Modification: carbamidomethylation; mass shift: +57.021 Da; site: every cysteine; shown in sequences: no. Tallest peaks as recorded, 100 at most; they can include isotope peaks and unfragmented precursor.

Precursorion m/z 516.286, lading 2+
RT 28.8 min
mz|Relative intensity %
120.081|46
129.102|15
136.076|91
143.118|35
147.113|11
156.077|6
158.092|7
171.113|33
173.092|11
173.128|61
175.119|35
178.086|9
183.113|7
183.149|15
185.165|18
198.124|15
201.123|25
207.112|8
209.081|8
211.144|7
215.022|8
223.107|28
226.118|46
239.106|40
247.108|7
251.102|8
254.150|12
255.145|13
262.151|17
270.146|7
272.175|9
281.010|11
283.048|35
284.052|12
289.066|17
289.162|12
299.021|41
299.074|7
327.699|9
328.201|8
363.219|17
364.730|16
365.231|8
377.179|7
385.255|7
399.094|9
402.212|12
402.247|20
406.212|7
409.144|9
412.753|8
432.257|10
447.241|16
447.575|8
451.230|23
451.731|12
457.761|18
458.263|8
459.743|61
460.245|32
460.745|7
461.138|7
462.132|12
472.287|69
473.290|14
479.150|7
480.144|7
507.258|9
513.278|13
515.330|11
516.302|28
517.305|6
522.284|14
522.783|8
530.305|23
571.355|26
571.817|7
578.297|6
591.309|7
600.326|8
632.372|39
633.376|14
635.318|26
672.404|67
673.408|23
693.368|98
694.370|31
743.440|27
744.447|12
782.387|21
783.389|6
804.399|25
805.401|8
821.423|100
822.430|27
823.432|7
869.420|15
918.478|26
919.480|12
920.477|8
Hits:
1. LPQYQLNR	very strong
Calculated monoisotopic mass: 1030.5560 Da | Cleavages seen: 7 of 7 | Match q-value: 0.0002 | Protein match: Ribosomal protein S6 kinase alpha-3 (RPS6KA3, P51812) | Organism: Homo sapiens | Precursor neutral mass: 1030.557 Da
Annotated peaks: 821.423 y6, 693.368 y5, 136.076 immonium Y, 459.743 y7^2, 175.119 y1, 460.245 y7^2 iso1, 694.370 y5 iso1, 822.430 y6 iso1, 918.478 y7, 804.399 y6-NH3, 530.305 y4, 451.230 y7-NH3^2, 402.247 y3, 183.149 a2, 513.278 y4-NH3, 289.162 y2, 919.480 y7 iso1, 451.731 y7-NH3^2 iso1, 805.401 y6-NH3 iso1, 920.477 y7 iso2, 158.092 y1-NH3, 460.745 y7^2 iso2, 823.432 y6 iso2, 211.144 b2

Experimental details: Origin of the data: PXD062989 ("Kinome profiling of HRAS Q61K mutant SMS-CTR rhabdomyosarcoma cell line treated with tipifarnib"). Sample source (organism): Homo sapiens. Sample conditions: strain: SMS-CTR; material: rhabdomyosarcoma cell line; genotype: HRAS Q61K mutant; extract: multiplexed kinase inhibitor bead enrichment. Digestion was done with trypsin. Setup: Q Exactive HF, HCD.